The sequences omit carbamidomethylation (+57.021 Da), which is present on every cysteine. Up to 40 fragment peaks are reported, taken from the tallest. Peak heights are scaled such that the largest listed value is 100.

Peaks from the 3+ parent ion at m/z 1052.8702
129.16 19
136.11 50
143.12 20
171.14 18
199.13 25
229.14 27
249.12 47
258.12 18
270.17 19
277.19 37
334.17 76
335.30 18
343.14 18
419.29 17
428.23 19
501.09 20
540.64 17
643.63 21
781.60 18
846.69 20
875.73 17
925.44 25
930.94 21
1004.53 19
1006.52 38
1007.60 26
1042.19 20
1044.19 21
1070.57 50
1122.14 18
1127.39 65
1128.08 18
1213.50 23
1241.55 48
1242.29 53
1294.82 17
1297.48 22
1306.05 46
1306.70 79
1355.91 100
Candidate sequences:
- LYGIVEGGDLGYVEERVDADGGLVPHLSAR [fairly high]
Mods: none | Molecular formula: C139H218N38O46 | Calculated mass: 3155.5887 Da | Matched intensity: 59% | Cleavages seen: 12 of 29 | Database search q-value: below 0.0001 | Source protein: Peroxynitrite isomerase 2 (MSMEG_5792, A0R4D2) | Protein's organism: Mycolicibacterium smegmatis | Observed mass: 3155.589 Da | Order taken from the database: L1-Y2, G8-D9, Y12-E14, E15-V17, D18-D20, G21-R30
Fragment annotation:
* 1006.52 = y10
* 846.69 = y16²⁺
* 1042.19 = y19²⁺
* 1070.57 = y20²⁺
* 1127.39 = y21²⁺
* 1213.50 = y23²⁺
* 1241.55 = y24²⁺
* 1306.05 = y25²⁺
* 1355.91 = y26²⁺
* 277.19 = b2
* 334.17 = b3
* 925.44 = b17²⁺
* 229.14 = y2-NH3
* 428.23 = y4-H2O
* 249.12 = a2
* 419.29 = a4
* 136.11 = imm(Y)
* 1007.60 = y10 iso1

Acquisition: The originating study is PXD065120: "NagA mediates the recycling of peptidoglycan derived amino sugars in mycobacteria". Taxon: Mycolicibacterium smegmatis. Experimental condition: material: whole cells; medium: Middlebrook 7H9; time: mid-exponential phase (OD600 0.8); genotype: wild type. Peptides were produced with trypsin as the protease. The instrument used was Orbitrap Fusion. Fragment m/z values are accurate only to about 0.5.